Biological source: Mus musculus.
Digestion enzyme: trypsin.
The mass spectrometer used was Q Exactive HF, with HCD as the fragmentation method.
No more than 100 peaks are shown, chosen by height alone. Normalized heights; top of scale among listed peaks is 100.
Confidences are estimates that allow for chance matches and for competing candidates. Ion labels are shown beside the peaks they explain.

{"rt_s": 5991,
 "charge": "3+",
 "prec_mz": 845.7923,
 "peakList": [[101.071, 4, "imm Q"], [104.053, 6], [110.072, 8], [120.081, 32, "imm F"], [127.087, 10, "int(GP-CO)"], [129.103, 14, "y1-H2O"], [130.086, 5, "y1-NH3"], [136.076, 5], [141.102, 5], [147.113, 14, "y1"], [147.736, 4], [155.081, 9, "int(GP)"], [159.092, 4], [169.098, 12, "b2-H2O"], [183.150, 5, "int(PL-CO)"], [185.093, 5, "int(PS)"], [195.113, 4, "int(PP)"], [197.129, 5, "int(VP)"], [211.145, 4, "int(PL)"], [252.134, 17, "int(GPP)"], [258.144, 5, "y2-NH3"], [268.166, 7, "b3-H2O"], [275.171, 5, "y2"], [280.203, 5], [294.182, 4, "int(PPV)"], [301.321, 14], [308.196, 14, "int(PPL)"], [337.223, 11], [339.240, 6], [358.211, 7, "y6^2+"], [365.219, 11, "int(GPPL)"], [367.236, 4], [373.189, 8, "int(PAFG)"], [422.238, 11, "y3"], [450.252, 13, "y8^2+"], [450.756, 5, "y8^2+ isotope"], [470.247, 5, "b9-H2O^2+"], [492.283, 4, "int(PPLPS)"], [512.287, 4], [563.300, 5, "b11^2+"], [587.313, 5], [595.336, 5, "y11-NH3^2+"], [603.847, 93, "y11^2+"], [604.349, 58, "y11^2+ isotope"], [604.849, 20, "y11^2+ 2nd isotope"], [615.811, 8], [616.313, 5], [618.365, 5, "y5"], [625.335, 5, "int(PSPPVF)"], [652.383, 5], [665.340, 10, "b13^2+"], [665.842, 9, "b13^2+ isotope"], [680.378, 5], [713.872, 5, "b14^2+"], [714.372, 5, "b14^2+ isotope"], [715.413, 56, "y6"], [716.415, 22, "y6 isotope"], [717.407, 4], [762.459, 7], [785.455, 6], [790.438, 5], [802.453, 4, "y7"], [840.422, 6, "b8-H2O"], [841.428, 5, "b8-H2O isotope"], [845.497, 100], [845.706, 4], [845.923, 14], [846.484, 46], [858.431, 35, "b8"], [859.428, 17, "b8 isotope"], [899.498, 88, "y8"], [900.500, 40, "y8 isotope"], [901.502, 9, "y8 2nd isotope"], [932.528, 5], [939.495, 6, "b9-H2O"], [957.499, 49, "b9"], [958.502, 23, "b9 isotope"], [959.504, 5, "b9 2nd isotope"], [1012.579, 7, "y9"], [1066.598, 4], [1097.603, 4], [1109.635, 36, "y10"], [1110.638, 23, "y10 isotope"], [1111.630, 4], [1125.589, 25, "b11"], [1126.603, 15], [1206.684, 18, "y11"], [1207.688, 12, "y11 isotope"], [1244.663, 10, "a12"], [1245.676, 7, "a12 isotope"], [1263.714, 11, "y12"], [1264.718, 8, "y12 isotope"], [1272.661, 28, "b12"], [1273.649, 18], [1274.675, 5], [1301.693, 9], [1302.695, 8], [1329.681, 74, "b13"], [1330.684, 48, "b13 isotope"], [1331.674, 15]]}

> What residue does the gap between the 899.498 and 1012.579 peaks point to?
The spacing of 113.081 matches leucine or isoleucine (L/I), whose residue mass is 113.084.

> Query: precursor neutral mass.
(m/z − 1.00728) × 3 = 2534.355 Da.

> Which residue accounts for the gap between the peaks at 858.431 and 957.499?
The gap is 99.068, which matches valine (V), residue mass 99.068.

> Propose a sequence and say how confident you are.
VSVTAREDVPAFGPPLPSPPVFQK
ID confidence: confident

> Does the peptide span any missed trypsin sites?
The missed-cleavage count is 1, with no cut after R6.